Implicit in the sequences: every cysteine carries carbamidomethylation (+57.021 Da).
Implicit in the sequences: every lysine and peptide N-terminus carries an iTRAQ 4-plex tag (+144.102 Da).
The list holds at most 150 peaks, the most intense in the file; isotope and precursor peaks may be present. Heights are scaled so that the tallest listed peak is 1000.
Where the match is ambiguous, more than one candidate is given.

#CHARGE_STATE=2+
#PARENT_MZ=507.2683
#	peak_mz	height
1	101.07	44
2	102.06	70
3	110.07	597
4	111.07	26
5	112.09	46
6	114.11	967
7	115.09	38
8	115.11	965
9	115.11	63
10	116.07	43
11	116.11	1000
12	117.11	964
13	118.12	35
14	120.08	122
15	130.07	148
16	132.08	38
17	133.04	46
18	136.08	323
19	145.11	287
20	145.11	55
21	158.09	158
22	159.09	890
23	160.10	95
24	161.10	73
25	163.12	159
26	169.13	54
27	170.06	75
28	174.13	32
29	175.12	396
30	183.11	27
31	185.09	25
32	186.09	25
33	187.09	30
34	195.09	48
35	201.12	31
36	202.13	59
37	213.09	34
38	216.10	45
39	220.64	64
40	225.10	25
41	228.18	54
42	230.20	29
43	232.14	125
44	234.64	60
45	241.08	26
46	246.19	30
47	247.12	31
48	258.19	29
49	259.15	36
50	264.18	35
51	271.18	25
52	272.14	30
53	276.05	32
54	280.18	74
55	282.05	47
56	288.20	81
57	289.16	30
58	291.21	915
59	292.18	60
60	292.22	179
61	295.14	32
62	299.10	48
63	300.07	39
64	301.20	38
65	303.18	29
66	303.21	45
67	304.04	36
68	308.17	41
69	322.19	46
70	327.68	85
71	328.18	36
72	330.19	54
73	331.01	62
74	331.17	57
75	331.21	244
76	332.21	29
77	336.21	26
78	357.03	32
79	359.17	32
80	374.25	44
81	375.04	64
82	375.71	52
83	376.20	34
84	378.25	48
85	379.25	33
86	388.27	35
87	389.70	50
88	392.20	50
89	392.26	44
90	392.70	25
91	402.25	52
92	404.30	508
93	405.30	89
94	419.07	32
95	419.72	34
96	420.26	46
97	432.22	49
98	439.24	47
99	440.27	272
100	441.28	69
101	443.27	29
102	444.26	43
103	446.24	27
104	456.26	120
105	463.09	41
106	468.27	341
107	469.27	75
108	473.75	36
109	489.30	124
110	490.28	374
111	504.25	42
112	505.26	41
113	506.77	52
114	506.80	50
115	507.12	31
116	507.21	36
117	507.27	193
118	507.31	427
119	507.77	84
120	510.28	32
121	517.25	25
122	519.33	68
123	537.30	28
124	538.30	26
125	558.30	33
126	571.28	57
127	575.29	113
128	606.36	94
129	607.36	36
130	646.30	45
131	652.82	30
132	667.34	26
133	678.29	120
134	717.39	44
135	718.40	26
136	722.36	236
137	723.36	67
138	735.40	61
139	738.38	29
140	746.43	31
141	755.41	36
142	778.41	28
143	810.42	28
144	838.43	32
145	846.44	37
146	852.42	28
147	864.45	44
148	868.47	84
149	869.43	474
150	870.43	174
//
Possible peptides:
  FFAQSGGR [0.90]
PTMs: only the fixed ones
Protein match: Piwi-like protein 1 (Piwil1, Q9JMB7)
Position in protein: 749-756
Taxon: Mus musculus
Observed mass: 1012.522 Da
Order taken from the database: none
Marked peaks:
immonium Q	101.07
immonium R-NH3	112.09
reporter	114.11
reporter	115.11
reporter	115.11
reporter	116.11
reporter	117.11
reporter+i	118.12
immonium F	120.08
tag ion	145.11
y1-NH3	158.09
y1	175.12
y2	232.14
a1	264.18
y3-NH3	272.14
y3	289.16
b1	292.18
y4-NH3	359.17
y4	376.20
b2	439.24
y5	504.25
b3	510.28
y6	575.29
y7	722.36
y7+i	723.36

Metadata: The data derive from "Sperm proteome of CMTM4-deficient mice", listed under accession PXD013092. Sampled organism(s): Mus musculus. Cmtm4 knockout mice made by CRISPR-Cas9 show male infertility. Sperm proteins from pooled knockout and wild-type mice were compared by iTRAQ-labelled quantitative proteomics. Sample conditions: material: sperm; itraq mix: Cmtm4 knockout and wild type. Peptides were generated by digestion with trypsin. Spectra from Q Exactive.